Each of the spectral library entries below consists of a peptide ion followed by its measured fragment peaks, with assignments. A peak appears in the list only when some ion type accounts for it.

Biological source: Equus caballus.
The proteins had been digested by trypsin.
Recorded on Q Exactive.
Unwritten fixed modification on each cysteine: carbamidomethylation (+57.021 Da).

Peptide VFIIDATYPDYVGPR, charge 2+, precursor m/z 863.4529
120.081	971 [imm. F]
136.076	440 [imm. Y]
175.119	398 [y1]
213.088	141 [PD internal]
219.150	682 [a2]
247.145	999 [b2]
261.160	76 [FI internal]
300.156	133 [IDA internal]
360.229	152 [b3]
591.328	358 [y5]
803.408	352 [y7]
1067.516	209 [y9]
1138.556	240 [y10]
1253.581	313 [y11]
1366.672	242 [y12]
Confidence in the match: 0.99

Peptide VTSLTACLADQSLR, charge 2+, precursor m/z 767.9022
101.072	101 [imm. Q]
133.044	173 [imm. C(cam)]
158.093	154 [y1-17]
171.077	170 [TS-18 internal]
173.093	138 [TA internal]
173.129	948 [a2]
175.120	620 [y1]
183.114	606 [b2-18]
189.088	158 [TS internal]
197.129	130 [LT-18 internal]
201.124	543 [b2]
215.140	104 [LT internal]
232.076	57 [AC internal]
270.146	811 [b3-18]
284.162	337 [TSL-18 internal]
288.156	118 [b3]
302.172	140 [TSL internal]
375.236	107 [y3]
383.231	98 [b4-18]
486.270	135 [y4-17]
503.296	858 [y4]
618.326	215 [y5]
689.361	581 [y6]
802.446	411 [y7]
962.475	579 [y8]
1033.514	745 [y9]
1134.560	999 [y10]
1247.637	97 [y11]
1248.644	99 [y11 M+1]
1334.681	313 [y12]
Confidence in the match: 0.99